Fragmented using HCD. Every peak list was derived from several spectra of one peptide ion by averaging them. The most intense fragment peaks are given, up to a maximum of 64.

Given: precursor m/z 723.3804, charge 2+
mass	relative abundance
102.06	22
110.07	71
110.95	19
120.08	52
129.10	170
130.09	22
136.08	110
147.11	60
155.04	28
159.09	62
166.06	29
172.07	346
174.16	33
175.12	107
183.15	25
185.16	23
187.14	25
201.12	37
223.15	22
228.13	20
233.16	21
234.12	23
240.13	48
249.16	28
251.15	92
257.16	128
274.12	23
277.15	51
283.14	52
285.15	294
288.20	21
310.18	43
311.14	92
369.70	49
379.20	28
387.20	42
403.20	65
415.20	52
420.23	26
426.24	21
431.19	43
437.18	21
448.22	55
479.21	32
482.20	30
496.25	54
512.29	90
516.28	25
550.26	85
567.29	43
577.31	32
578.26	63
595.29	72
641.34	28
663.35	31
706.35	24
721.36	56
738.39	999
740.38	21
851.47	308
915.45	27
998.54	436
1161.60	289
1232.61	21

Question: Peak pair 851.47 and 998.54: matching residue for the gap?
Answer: The difference is 147.07, which corresponds to phenylalanine (F), residue mass 147.07.

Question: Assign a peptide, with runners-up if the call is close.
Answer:
1. GNIYFIPESHLR [99%]

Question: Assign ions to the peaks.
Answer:
  175.12 y1
  288.20 y2
  512.29 y4
  641.34 y5
  738.39 y6
  369.70 y6(2+)
  851.47 y7
  426.24 y7(2+)
  998.54 y8
  1161.60 y9
  172.07 b2
  285.15 b3
  448.22 b4
  595.29 b5
  721.36 y6-NH3
  155.04 b2-NH3
  431.19 b4-NH3
  578.26 b5-NH3
  257.16 a3
  420.23 a4
  567.29 a5
  223.15 internal HL-CO
  228.13 internal NI
  249.16 internal IY-CO
  251.15 internal HL
  277.15 internal IY
  283.14 internal YF-CO
  311.14 internal YF
  102.06 imm E
  110.07 imm H
  120.08 imm F
  136.08 imm Y